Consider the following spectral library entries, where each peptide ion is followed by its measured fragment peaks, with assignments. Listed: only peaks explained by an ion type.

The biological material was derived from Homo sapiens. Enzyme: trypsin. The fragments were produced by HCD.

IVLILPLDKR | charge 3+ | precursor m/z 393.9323
175.119,19.3 [y1]
183.149,4.9 [int(LP-CO)]
185.165,94.1 [a2]
199.180,70.5 [int(LI-CO)]
211.143,4.2 [int(LP)]
213.159,42.6 [b2]
227.175,61.5 [int(LI)]
266.164,1.4 [y4 2+]
285.202,1.1 [y2-H2O]
303.213,66.5 [y2]
314.692,52.1 [y5 2+]
326.171,7.2 [int(PLD)]
326.242,7.9 [b3]
340.259,3.4 [int(LIL)]
371.233,21.1 [y6 2+]
418.241,5.5 [y3]
427.774,2.9 [y7 2+]
439.253,2.7 [int(LPLD)]
439.328,1.5 [b4]
484.316,4.5 [y8 2+]
531.322,7.1 [y4]
533.847,1.0 [y9 2+]
534.349,1.1 [y9 2+ 13C]
611.351,3.3 [y5-NH3]
628.376,100.0 [y5]
724.433,1.0 [y6-NH3]
741.461,41.1 [y6]
854.540,13.8 [y7]
ID confidence: 99%

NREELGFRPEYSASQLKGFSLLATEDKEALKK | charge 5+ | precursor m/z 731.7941
120.082,11.0 [F immonium]
129.103,100.0 [y1-H2O]
130.087,22.2 [y1-NH3]
147.114,39.3 [y1]
242.187,7.4 [int(LK)]
275.209,12.9 [y2]
358.738,10.6 [y6 2+]
416.253,11.5 [y7 2+]
459.329,7.9 [y4]
529.235,7.7 [b4]
531.302,11.8 [y9 2+]
588.370,7.9 [y5]
728.194,29.5 [precursor-H2O 5+]
728.385,77.2 [precursor-NH3 5+]
728.587,99.6 [precursor-NH3 5+ 13C]
728.788,71.3 [precursor-NH3 5+ 13C2]
728.991,49.2 [precursor-NH3 5+ 13C3]
775.383,23.2 [b13 2+]
804.082,14.8 [b21 3+]
810.388,7.4 [b14-NH3 2+]
818.896,15.3 [b14 2+]
825.467,35.8 [y15 2+]
831.503,12.5 [y7]
846.432,10.4 [b7]
865.445,7.2 [b23 3+]
882.923,50.6 [b15 2+]
889.518,17.0 [y16 2+]
939.467,52.4 [b16 2+]
946.043,7.2 [y17 2+]
960.531,10.8 [y8]
980.510,11.7 [b26 3+]
1003.522,8.5 [b17 2+]
1061.592,16.1 [y9]
1132.630,16.3 [y10]
ID confidence: 99%

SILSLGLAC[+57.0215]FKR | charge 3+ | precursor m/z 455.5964
112.087,2.4 [R-NH3 immonium]
120.081,32.8 [F immonium]
143.118,8.3 [int(LG-CO)]
171.113,5.1 [int(LG)]
173.129,100.0 [a2]
175.119,27.2 [y1]
183.113,3.7 [b2-H2O]
199.181,6.6 [int(IL-CO)]
201.124,35.1 [b2]
227.176,2.9 [int(IL)]
240.134,3.1 [int(SLG-H2O)]
258.146,7.8 [int(SLG)]
276.170,2.7 [int(FK)]
286.187,2.4 [y2-NH3]
314.209,2.8 [b3]
341.179,3.2 [y5 2+]
397.720,2.3 [y6 2+]
426.232,7.5 [y7 2+]
450.284,4.7 [y3]
482.774,2.7 [y8 2+]
610.313,10.1 [y4]
681.351,20.8 [y5]
794.435,5.5 [y6]
851.457,26.4 [y7]
1051.571,4.2 [y9]
ID confidence: 99%

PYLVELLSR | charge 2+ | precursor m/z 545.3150
112.086,1.3 [R-NH3 immonium]
136.075,25.0 [Y immonium]
158.092,1.6 [y1-NH3]
175.118,16.1 [y1]
213.159,1.8 [int(LV)]
215.137,4.3 [int(EL-CO)]
229.116,2.4 [int(VE)]
233.127,100.0 [a2]
243.133,3.0 [int(EL)]
245.122,2.0 [y2-NH3]
261.122,69.1 [b2]
262.149,3.5 [y2]
342.199,7.2 [int(LVE)]
358.209,1.8 [y3-NH3]
374.204,20.9 [b3]
488.317,22.3 [y4]
599.343,2.4 [y5-H2O]
617.355,19.5 [y5]
716.425,36.2 [y6]
811.501,2.5 [y7-H2O]
829.509,54.7 [y7]
992.576,19.3 [y8]
ID confidence: 99%